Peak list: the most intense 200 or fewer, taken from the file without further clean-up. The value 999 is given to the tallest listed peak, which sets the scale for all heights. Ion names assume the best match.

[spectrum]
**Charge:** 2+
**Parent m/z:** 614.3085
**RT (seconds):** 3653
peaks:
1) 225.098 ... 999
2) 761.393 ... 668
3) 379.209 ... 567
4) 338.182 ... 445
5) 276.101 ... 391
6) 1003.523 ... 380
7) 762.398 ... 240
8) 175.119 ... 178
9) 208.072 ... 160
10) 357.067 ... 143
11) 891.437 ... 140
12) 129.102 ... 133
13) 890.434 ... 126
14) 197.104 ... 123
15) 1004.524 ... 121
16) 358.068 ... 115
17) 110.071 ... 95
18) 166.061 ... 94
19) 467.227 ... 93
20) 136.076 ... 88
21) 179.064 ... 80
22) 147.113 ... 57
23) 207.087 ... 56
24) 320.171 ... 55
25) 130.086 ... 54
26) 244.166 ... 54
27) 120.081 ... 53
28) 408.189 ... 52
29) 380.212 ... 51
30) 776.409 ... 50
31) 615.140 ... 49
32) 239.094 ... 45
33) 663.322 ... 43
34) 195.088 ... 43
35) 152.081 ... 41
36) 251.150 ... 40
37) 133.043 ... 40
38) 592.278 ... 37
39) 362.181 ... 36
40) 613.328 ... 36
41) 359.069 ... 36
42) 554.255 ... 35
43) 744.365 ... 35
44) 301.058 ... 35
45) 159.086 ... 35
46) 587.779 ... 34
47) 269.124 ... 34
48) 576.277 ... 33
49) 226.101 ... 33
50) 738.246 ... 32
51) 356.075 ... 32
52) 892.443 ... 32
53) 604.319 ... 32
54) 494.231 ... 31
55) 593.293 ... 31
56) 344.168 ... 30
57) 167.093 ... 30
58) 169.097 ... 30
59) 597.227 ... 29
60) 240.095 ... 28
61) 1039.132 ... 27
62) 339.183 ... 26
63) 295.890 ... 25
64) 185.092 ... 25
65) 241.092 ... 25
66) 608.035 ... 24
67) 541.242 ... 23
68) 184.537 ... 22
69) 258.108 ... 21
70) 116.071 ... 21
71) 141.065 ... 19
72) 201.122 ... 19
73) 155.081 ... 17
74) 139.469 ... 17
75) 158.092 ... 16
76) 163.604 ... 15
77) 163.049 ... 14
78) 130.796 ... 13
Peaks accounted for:
mz,ion
175.119,y1
379.209,y3
494.231,y4
761.393,y7
890.434,y8
1003.523,y9
225.098,b2
338.182,b3
467.227,b4
158.092,y1-NH3
362.181,y3-NH3
576.277,y5-NH3
744.365,y7-NH3
207.087,b2-H2O
320.171,b3-H2O
197.104,a2
169.097,internal PA
251.150,internal HL
110.071,imm(H)
120.081,imm(F)
226.101,b2 M+1
339.183,b3 M+1
380.212,y3 M+1
762.398,y7 M+1
891.437,y8 M+1
892.443,y8 M+2
1004.524,y9 M+1
Ranked matches:
#1 SHLEPAVDGFR [0.99]
Molecular formula: C54H82N16O17
Monoisotopic mass: 1226.6044 Da
Backbone bonds with an ion: 6 of 10
Neutral mass: 1226.602 Da
Peptide ends: one end was not made by the enzyme
Order taken from the database: S1-H2, P5-V7, G9-F10

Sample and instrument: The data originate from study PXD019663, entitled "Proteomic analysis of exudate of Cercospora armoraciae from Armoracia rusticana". The specimen is from Cercospora armoraciae. This study characterises the proteins in droplet exudate produced by the horseradish leaf spot pathogen Cercospora armoraciae grown on potato dextrose agar, to explore the exudate's possible role in virulence. A single pooled exudate sample was analysed by shotgun proteomics, with no comparison groups. Exudate collected after 20 days on PDA; cold acetone precipitation, urea/SDS solubilisation, DTT/iodoacetamide, filter-aided trypsin digestion; nano-LC C18 120 min gradient on Q Exactive, data-dependent HCD MS/MS, label-free. Sample conditions: material: hyphal exudate droplets; medium: potato dextrose agar; time: 20 days growth. Digestion enzyme: trypsin. The peptides were measured on Orbitrap Fusion Lumos.